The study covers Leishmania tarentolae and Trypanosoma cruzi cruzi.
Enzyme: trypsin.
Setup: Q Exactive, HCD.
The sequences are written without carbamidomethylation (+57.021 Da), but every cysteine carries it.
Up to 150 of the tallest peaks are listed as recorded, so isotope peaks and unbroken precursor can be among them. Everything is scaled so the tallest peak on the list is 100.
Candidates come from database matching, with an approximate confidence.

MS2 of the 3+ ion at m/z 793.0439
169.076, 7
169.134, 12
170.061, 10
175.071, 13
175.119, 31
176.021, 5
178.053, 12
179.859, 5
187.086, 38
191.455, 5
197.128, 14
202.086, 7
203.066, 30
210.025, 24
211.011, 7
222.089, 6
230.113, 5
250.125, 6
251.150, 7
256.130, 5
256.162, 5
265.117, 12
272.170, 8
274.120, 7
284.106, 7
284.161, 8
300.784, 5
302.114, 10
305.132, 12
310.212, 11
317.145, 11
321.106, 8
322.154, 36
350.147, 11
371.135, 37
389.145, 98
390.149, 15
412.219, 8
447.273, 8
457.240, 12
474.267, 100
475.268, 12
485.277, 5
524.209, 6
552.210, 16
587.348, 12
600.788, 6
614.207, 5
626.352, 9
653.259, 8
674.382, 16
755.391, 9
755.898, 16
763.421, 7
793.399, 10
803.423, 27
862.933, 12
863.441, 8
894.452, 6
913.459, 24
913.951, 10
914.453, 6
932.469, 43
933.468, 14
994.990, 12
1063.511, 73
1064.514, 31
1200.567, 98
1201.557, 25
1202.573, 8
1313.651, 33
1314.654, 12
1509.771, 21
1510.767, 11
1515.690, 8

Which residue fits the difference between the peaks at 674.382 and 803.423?
Observed difference: 129.041. Matching residue: glutamate (E). Residue mass: 129.043.

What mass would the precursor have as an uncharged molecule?
It comes to 2376.110 Da, via (m/z − 1.00728) × 3.

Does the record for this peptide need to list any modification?
None to report.

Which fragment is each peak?
internal PV-CO 169.134, a2 175.071, y1 175.119, internal PV 197.128, b2 203.066, internal TGA 230.113, internal LH 251.150, internal ASP 256.130, internal YT 265.117, internal DW-CO 274.120, internal SPV 284.161, internal DW 302.114, internal PVL 310.212, internal TGAS 317.145, internal WY-CO 322.154, internal WY 350.147, b3-H2O 371.135, b3 389.145, b3 isotope 390.149, internal PVLH 447.273, y4-NH3 457.240, y4 474.267, y4 isotope 475.268, b4 552.210, y5 587.348, y10++ 600.788, b5 653.259, y6 674.382, y13++ 755.391, y13++ isotope 755.898, y7 803.423, y16++ 862.933, y16++ isotope 863.441, y17++ 913.459, y8 932.469, y8 isotope 933.468, y18++ 994.990, y9 1063.511, y9 isotope 1064.514, y10 1200.567, y11 1313.651, y11 isotope 1314.654, y13 1509.771, y13 isotope 1510.767

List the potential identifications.
SDWYTGASPVLHMEESIPTTR (confidence 0.99)

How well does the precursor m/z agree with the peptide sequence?
Calculated m/z: 793.0425; error: +1.8 ppm.

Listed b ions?
b2, b3, b4 and b5.

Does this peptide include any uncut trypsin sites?
It has none.